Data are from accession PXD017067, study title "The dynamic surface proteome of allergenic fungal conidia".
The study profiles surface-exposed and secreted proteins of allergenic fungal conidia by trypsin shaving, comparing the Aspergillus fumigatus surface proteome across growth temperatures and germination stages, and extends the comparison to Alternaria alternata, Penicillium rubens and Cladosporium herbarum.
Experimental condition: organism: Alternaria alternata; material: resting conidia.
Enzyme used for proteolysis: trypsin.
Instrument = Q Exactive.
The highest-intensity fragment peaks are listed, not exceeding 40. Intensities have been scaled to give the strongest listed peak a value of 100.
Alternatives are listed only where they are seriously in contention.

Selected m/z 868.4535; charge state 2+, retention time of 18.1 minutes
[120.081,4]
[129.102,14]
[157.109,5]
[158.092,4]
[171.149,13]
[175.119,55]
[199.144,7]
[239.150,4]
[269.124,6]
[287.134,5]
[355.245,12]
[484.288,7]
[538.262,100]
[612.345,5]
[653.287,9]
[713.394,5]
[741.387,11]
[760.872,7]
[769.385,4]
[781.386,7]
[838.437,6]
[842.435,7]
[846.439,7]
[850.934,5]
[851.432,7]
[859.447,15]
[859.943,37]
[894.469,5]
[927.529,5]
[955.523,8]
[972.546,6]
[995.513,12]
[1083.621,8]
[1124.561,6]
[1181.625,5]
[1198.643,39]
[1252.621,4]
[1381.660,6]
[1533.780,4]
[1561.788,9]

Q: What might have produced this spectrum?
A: VVREQETLKDSFER, probability 0.99

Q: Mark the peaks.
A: immonium F 120.081 | y1-H2O 157.109 | y1-NH3 158.092 | a2 171.149 | y1 175.119 | b2 199.144 | y2-NH3 287.134 | b3 355.245 | b4 484.288 | y4 538.262 | b5 612.345 | y5 653.287 | a6 713.394 | b6 741.387 | y12-NH3^2 760.872 | y12^2 769.385 | y6 781.386 | b7 842.435 | p-H2O^2 859.447 | p-NH3^2 859.943 | y7 894.469 | a8 927.529 | b8 955.523 | y8 995.513 | b9 1083.621 | y9 1124.561 | b10-NH3 1181.625 | b10 1198.643 | y10 1252.621 | y11 1381.660 | b13 1561.788

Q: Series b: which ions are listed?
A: b2, b3, b4, b5, b6, b7, b8, b9, b10 and b13.